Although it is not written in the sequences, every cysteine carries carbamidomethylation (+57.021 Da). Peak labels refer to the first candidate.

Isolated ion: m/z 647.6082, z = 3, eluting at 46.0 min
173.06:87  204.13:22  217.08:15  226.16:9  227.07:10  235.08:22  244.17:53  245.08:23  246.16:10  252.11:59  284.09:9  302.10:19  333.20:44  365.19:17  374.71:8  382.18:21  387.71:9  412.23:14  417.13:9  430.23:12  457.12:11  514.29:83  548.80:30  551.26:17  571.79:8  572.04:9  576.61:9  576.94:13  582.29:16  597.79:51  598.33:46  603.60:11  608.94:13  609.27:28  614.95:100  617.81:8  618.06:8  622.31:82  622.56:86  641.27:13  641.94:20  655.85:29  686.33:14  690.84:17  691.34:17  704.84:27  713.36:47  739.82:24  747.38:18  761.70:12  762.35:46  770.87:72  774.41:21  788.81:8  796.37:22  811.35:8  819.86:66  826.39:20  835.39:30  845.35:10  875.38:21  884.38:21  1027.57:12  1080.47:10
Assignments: 235.08 -> b2-NH3, 246.16 -> y2, 252.11 -> b2, 333.20 -> y6-H3PO4++, 365.19 -> b3, 382.18 -> y6++, 412.23 -> y4-H3PO4, 614.95 -> p-H3PO4+++, 641.94 -> p-NH3+++, 739.82 -> y12-H3PO4++, 788.81 -> y12++, 796.37 -> y13-H3PO4++, 845.35 -> y13++, 1080.47 -> b9-H3PO4
Interpretation: NHITTEWDT[Phospho]PRPS[Phospho]AR
ID confidence: 0.65
Alternative assignments: NHIT[Phospho]TEWDTPRPS[Phospho]AR, 0.15; NHITT[Phospho]EWDTPRPS[Phospho]AR, 0.10
Probably mixed in: GDEDDDVS[Phospho]PRPFGTQPK, charge 3, m/z 647.27; its peaks: 173.06 -> b2, 244.17 -> y2, 302.10 -> b3, 417.13 -> b4, 774.41 -> y7, 1027.57 -> y9

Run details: Sample source (organism): Arabidopsis thaliana. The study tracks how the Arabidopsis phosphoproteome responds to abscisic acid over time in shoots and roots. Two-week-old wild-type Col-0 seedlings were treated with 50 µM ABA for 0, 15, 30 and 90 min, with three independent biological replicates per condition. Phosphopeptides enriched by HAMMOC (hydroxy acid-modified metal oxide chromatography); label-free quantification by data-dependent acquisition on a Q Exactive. Conditions of this sample: strain: Col-0; genotype: wild type; material: shoot; treatment: abscisic acid (ABA); dose: 50 µM; time: 90 min; extract: phosphopeptide enrichment (HAMMOC). Cleavage enzyme: trypsin. Instrument: Q Exactive (fragmentation by HCD).